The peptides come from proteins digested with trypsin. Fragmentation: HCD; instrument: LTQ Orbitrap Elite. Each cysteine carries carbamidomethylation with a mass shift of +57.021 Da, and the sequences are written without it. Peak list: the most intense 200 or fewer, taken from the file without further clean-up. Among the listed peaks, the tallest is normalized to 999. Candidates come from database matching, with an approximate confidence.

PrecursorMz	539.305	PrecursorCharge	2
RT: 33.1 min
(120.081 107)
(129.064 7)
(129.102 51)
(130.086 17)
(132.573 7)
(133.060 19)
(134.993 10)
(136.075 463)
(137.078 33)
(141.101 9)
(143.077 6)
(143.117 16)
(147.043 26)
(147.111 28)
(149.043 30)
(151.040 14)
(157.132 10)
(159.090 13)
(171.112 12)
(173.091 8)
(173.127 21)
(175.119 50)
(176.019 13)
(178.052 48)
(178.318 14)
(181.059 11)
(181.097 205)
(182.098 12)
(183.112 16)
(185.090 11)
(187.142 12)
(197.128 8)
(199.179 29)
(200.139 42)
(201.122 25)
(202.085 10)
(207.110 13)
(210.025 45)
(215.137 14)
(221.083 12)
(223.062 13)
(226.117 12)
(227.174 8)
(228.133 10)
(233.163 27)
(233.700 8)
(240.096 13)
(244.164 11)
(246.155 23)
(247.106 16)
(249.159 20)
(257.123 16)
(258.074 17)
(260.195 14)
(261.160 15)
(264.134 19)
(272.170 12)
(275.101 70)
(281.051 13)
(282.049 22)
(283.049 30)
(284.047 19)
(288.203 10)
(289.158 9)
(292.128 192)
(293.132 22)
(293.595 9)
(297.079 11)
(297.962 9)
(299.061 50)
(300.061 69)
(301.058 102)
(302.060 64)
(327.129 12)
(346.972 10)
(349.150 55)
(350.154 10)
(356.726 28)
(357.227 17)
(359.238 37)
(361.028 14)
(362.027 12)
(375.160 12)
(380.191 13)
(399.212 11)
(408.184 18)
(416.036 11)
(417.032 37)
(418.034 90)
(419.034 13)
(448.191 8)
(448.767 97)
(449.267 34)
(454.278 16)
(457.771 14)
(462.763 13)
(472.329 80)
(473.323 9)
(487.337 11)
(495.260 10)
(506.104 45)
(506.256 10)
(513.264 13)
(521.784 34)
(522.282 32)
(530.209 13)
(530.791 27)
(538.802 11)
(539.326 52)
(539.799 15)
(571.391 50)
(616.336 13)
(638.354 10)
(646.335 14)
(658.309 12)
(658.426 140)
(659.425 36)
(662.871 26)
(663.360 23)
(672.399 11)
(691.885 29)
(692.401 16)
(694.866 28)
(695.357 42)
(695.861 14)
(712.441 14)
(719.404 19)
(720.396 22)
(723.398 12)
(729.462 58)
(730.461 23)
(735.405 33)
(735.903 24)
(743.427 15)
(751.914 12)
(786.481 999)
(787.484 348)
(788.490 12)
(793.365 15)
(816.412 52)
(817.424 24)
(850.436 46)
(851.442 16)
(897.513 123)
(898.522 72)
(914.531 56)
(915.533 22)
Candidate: YQGASVLLAR (near certain)
Mods: none
Formula: C48H80N14O14
Matched intensity: 56%
Cleavages seen: 9 of 9
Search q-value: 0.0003
Precursor neutral mass: 1076.595 Da
Labelled peaks: 129.06 internal-GA, 136.08 Y immonium, 137.08 Y immonium iso1, 175.12 y1, 199.18 internal-LL-CO, 227.17 internal-LL, 246.16 y2, 257.12 internal-QGA, 264.13 a2, 275.10 b2-NH3, 292.13 b2, 293.13 b2 iso1, 349.15 b3, 350.15 b3 iso1, 356.73 y7-NH3^2, 357.23 y7-NH3^2 iso1, 359.24 y3, 448.77 y9-H2O^2, 449.27 y9-H2O^2 iso1, 457.77 y9^2, 472.33 y4, 530.79 precursor-NH3^2, 571.39 y5, 658.43 y6, 659.43 y6 iso1, 712.44 y7-NH3, 729.46 y7, 730.46 y7 iso1, 786.48 y8, 787.48 y8 iso1, 788.49 y8 iso2, 897.51 y9-NH3, 898.52 y9-NH3 iso1, 914.53 y9, 915.53 y9 iso1